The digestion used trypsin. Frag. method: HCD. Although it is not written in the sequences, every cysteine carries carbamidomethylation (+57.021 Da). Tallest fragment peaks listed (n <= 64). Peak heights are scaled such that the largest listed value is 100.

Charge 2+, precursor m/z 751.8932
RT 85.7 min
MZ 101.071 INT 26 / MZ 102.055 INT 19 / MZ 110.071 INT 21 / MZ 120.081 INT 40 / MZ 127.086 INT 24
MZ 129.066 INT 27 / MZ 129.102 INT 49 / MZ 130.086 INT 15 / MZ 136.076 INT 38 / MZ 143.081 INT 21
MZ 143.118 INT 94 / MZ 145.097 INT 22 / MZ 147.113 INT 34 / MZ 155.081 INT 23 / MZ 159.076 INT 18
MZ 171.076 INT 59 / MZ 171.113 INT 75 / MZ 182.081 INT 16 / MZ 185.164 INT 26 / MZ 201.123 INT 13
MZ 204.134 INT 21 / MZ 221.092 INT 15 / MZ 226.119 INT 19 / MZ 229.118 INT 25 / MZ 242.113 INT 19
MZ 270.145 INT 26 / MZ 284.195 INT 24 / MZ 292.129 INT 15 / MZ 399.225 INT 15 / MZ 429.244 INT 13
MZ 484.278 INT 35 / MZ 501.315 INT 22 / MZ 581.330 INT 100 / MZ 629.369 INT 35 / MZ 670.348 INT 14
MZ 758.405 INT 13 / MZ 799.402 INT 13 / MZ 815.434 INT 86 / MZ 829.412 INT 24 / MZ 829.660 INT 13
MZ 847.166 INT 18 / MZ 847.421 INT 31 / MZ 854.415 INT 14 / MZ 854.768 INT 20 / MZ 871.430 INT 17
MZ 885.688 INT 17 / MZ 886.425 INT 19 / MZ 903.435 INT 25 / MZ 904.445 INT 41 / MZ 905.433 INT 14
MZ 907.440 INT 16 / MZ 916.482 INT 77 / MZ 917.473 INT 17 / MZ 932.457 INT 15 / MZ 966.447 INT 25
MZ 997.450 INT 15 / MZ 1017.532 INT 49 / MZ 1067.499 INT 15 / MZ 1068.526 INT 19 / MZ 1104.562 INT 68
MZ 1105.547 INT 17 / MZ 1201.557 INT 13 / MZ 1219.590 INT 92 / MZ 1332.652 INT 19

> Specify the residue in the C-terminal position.
Valine (V)

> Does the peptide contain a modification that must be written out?
None.

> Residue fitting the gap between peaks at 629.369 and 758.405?
Gap: 129.036 | Match: glutamate (E) | Residue mass: 129.043

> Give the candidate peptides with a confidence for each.
GIIDSTTGEQRQVV, firm, 99%

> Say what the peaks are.
  101.07 immonium Q
  102.06 immonium E
  143.12 a2
  171.11 b2
  284.20 b3
  399.23 b4
  501.32 y4
  629.37 y5
  670.35 b7-H2O
  758.41 y6
  815.43 y7
  916.48 y8
  1017.53 y9
  1104.56 y10
  1201.56 y11-H2O
  1219.59 y11
  1332.65 y12